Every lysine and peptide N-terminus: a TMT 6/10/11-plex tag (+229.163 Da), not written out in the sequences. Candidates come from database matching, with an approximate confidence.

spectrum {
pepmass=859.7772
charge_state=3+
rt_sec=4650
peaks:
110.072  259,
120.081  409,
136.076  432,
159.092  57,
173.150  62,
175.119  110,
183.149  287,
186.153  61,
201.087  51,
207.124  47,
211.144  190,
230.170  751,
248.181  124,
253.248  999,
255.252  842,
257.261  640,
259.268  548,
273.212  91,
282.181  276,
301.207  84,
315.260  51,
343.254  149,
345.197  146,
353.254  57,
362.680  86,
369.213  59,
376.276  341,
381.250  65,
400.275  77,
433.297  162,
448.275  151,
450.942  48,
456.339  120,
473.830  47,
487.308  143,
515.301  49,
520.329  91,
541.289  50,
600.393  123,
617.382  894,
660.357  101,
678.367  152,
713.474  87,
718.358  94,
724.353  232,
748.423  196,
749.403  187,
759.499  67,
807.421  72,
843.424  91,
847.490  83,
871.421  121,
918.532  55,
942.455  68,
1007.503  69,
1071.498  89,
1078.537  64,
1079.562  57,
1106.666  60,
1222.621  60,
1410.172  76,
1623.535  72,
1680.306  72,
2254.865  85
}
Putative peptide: AFM[Oxidation]EFAEASGYPIAVMPSGK
Conf.: 0.99
Monoisotopic mass: 2576.3061 Da
Precursor error: +1.4 ppm
Matched intensity: 43%
Cleavages seen: 13 of 19
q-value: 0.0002
Ions assigned: 120.08 = imm. F | 136.08 = imm. Y | 230.17 = whole tag | 273.21 = a1 | 282.18 = internal PIA | 301.21 = b1 | 376.28 = y1 | 381.25 = internal PIAV | 433.30 = y2 | 448.28 = b2 | 520.33 = y3 | 617.38 = y4 | 660.36 = b4-CH4SO | 724.35 = b4 | 748.42 = y5 | 807.42 = b5-CH4SO | 843.42 = a5 | 847.49 = y6 | 871.42 = b5 | 918.53 = y7 | 942.46 = b6 | 1007.50 = b7-CH4SO | 1071.50 = b7 | 1078.54 = b8-CH4SO

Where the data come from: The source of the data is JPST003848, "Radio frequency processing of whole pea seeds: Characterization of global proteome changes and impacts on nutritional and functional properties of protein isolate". Sample from Lathyrus oleraceus subsp. oleraceus. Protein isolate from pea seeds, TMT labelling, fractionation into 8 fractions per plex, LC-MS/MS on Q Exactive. Experimental condition: material: seed protein isolate. The proteins were cleaved with trypsin. Instrument for these spectra: Q Exactive.